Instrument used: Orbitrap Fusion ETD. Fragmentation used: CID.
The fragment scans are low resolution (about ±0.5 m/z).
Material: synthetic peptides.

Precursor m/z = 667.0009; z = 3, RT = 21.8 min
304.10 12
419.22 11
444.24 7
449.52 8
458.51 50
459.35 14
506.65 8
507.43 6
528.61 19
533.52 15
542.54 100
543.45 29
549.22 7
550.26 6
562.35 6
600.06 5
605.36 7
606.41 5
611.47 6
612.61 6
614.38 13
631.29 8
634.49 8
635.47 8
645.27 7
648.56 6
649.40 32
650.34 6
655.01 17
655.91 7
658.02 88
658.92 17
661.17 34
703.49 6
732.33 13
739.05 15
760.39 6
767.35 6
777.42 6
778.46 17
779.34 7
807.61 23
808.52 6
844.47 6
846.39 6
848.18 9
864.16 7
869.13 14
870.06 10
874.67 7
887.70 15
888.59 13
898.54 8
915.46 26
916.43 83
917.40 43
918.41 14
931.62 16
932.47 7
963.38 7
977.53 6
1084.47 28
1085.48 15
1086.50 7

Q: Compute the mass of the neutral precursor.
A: A neutral mass of 1997.981 Da follows from (m/z − 1.00728) × 3.

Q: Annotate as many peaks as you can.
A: 542.54 [b11++ or y11++]; 916.43 [y9]; 458.51 [b9++]; 917.40 [y9 13C]; 661.17 [precursor-H2O+++]; 1084.47 [y11]; 915.46 [b9]; 807.61 [y16++]; 778.46 [b8]; 1085.48 [y11 13C]; 739.05 [y15++]; 614.38 [y18+++]; 732.33 [y7]; 898.54 [b9-NH3 or y9-H2O]; 506.65 [b10++]; 634.49 [b13++]; 779.34 [b8 13C]; 864.16 [y17++]; 611.47 [y12++]; 760.39 [b8-H2O]; 703.49 [y14++]

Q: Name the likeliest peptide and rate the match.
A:
1) ASNLHALAHPAPSPGSC[Carbamidomethyl]SPK [very high, 99%]

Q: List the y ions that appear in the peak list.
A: y7, y9, y11, y12, y14, y15, y16, y17 and y18.